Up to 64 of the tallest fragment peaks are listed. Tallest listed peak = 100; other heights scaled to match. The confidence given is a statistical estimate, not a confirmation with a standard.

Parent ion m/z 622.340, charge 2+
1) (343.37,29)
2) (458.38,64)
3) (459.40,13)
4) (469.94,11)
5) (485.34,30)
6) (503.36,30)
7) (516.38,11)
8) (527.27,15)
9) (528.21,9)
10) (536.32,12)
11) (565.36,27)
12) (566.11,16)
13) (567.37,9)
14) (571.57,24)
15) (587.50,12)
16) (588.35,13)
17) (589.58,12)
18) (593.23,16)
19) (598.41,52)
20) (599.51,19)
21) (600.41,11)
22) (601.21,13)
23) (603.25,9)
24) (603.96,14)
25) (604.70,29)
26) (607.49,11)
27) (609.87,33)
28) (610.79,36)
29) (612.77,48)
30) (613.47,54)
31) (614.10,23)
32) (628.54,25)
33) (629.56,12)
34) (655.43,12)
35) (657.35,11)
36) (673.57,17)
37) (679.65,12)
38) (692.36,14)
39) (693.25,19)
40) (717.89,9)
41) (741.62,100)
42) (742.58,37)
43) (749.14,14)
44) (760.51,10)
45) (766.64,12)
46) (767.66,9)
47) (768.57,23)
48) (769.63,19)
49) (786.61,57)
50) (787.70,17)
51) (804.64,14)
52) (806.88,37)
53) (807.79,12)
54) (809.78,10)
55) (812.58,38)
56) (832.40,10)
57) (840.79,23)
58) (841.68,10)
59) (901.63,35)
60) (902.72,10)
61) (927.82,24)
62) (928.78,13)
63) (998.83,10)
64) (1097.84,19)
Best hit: GGMASVIGLDPVK
Reliability: 0.99
Mods: none | Molecular formula: C54H94N14O17S | Intensity explained: 49% | Cleavages seen: 9 of 12 | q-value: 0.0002 | Residues whose order the peaks leave open: G1-M3, P11-V12
Fragment assignments:
mz,ion
343.37,y3
458.38,y4
571.57,y5
628.54,y6
741.62,y7
840.79,y8
927.82,y9
998.83,y10
503.36,b6
673.57,b8
786.61,b9
901.63,b10
1097.84,b12
485.34,b6-H2O
655.43,b8-H2O
768.57,b9-H2O
613.47,precursor-H2O(2+)
459.40,y4 iso1
629.56,y6 iso1
742.58,y7 iso1
787.70,b9 iso1
841.68,y8 iso1
902.72,b10 iso1
928.78,y9 iso1

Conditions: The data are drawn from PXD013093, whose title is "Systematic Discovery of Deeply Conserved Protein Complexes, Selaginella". The sample comes from Selaginella moellendorffii. Conditions of this sample: run type: fraction series; material: green tissue; extract: native protein extract, size exclusion chromatography; fraction: SEC fraction 23. Digestion protease: trypsin. Mass spectrometer used: Orbitrap Fusion Lumos. Fragment masses are of low resolution, good to about 0.5 m/z.